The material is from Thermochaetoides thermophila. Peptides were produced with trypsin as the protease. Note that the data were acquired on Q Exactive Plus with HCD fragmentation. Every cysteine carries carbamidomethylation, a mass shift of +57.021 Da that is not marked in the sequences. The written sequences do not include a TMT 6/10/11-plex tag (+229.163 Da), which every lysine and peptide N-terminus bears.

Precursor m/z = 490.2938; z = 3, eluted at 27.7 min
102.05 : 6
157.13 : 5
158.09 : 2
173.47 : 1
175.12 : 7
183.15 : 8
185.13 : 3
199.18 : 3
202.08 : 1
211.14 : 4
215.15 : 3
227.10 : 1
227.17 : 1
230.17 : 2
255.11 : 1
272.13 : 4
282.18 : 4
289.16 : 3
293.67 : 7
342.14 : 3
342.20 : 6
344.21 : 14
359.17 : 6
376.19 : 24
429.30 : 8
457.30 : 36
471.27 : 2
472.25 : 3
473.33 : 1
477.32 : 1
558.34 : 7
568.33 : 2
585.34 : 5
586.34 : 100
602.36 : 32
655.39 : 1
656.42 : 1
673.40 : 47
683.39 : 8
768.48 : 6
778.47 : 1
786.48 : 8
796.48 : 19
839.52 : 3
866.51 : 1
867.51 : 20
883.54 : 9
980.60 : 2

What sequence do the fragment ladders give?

Since the precursor at m/z 490.2938 has charge 3+, its neutral mass is 1467.860 Da.

The y series is read from the C-terminus and starts from water plus a proton (19.018):
y1 175.12: +156.10 = R
y2 289.16: +114.04 = N
y3 376.19: +87.03 = S
y5 602.36: +226.17 = possibly L/I + L/I
y6 673.40: +71.04 = A
y7 786.48: +113.08 = L/I
y8 883.54: +97.06 = P
Spacing between the final y ion and MH+: 585.33 = an unassigned stretch

For the b series, read from the N-terminus and start from a proton (1.007):
b1 344.21: +343.20 = N with the terminal +229.16
b2 457.30: +113.09 = L/I
b3 586.34: +129.04 = E
b4 683.39: +97.05 = P
b5 796.48: +113.09 = L/I
b6 867.51: +71.03 = A
b7 980.60: +113.09 = L/I

From b 980.60, y 376.19 and the neutral mass: 113.08 = L/I

We match the spectrum to NIEPLAIISNR, calculated mass 1467.861 Da. Telling L from I takes more than these masses.

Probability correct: 0.99
What each peak is: 175.12 = y1 | 289.16 = y2 | 376.19 = y3 | 602.36 = y5 | 673.40 = y6 | 786.48 = y7 | 883.54 = y8 | 344.21 = b1 | 457.30 = b2 | 586.34 = b3 | 683.39 = b4 | 796.48 = b5 | 867.51 = b6 | 980.60 = b7 | 158.09 = y1-NH3 | 272.13 = y2-NH3 | 359.17 = y3-NH3 | 471.27 = y4-H2O | 472.25 = y4-NH3 | 585.34 = y5-NH3 | 655.39 = y6-H2O | 866.51 = y8-NH3 | 568.33 = b3-H2O | 778.47 = b5-H2O | 429.30 = a2 | 558.34 = a3 | 768.48 = a5 | 839.52 = a6 | 157.13 = int LA-CO | 183.15 = int PL-CO | 185.13 = int LA | 199.18 = int II-CO | 202.08 = int SN | 211.14 = int PL | 227.10 = int EP | 227.17 = int II | 282.18 = int PLA | 102.05 = imm. E | 230.17 = intact tag